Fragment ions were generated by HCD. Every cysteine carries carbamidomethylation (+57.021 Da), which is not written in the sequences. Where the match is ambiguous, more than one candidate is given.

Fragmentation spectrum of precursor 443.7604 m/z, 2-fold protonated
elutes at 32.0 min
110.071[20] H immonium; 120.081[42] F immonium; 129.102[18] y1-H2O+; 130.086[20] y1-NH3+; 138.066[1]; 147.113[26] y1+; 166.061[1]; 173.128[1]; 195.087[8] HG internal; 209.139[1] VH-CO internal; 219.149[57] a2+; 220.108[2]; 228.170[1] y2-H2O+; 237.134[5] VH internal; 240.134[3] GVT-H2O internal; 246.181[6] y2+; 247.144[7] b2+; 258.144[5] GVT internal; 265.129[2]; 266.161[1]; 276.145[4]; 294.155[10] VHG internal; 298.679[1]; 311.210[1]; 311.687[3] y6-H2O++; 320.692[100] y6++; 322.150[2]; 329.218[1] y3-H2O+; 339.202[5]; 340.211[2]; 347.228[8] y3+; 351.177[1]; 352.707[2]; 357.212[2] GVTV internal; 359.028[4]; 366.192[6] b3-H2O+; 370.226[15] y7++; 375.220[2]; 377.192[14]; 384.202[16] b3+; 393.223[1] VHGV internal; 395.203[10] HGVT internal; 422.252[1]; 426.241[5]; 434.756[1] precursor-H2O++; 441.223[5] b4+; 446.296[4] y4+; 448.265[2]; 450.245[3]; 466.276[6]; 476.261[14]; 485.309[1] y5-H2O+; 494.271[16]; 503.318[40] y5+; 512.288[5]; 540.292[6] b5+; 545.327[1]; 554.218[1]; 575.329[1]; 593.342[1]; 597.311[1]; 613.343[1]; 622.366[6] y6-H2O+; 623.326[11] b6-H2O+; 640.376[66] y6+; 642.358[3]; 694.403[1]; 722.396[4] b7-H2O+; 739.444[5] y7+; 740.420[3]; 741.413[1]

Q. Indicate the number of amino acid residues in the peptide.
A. Length: 8 residues.

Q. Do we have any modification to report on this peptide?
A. Modifications to report: none.

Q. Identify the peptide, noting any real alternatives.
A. FVHGVTVK, probability 0.99

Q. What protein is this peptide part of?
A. Gamma-aminobutyric acid receptor subunit beta-1 (GABRB1, P18505), residues 130 to 137; the same sequence is also encoded elsewhere (other genes: 2).